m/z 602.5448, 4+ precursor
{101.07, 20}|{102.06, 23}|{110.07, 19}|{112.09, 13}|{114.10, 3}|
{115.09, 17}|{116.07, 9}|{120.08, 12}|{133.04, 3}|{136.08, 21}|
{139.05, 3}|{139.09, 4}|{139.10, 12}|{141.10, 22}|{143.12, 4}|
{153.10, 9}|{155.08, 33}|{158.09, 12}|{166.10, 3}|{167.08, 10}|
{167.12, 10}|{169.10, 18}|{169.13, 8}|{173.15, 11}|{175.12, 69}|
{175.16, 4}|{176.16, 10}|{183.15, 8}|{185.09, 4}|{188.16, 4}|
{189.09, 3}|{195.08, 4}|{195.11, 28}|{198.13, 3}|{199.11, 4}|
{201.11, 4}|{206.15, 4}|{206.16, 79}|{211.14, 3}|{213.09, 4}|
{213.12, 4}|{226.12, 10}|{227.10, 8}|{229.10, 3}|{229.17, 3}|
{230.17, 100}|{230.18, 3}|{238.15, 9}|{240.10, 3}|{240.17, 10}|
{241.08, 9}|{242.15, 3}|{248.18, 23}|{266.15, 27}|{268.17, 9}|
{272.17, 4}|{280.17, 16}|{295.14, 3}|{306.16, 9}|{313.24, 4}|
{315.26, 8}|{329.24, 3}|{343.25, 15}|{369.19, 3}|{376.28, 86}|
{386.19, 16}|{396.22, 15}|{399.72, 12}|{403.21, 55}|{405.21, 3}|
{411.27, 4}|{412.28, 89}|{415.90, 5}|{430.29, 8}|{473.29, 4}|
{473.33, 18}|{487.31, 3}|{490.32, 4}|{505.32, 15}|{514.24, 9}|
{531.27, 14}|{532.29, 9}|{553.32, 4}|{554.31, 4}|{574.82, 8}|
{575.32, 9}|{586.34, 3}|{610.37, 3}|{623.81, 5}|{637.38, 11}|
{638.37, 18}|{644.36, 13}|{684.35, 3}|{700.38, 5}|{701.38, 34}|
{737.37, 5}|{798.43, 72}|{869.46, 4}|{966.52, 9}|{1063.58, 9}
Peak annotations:
- 101.07: immonium Q
- 102.06: immonium E
- 112.09: immonium R-NH3
- 158.09: y1-NH3
- 175.12: y1
- 226.12: int APG
- 230.17: whole tag
- 266.15: int PPA
- 268.17: int PGL
- 306.16: y2
- 315.26: a1
- 343.25: b1
- 386.19: y3-NH3
- 396.22: int PGLQ
- 399.72: y7^2
- 403.21: y3
- 412.28: b2-H3PO4
- 514.24: y4-NH3
- 531.27: y4
- 532.29: y10^2
- 623.81: b8-H3PO4^2
- 638.37: b4-H3PO4
- 644.36: y5
- 684.35: y6-NH3
- 701.38: y6
- 798.43: y7
- 869.46: y8
- 966.52: y9
- 1063.58: y10
Sequence: [TMT6plex]-IS[Phospho]PEERRS[Phospho]PPAPGLQPMR, firm, 99%
Modified residues: a TMT 6/10/11-plex tag on the N-terminus, phosphorylation on S2 and phosphorylation on S8 | Formula: C94[13C]4H166N29[15N]O34P2S | Calculated mass: 2406.1483 Da | Error: +0.7 ppm | Source protein: Fos-related antigen 2 (FOSL2, P15408) | Residues: 193-210 | Measured neutral mass: 2406.150 Da

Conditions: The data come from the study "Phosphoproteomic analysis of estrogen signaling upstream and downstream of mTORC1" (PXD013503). This sample is of Homo sapiens origin. Sample details: strain: MCF-7; material: cells; mixed conditions: estrogen; estrogen plus rapamycin. Recorded on Q Exactive.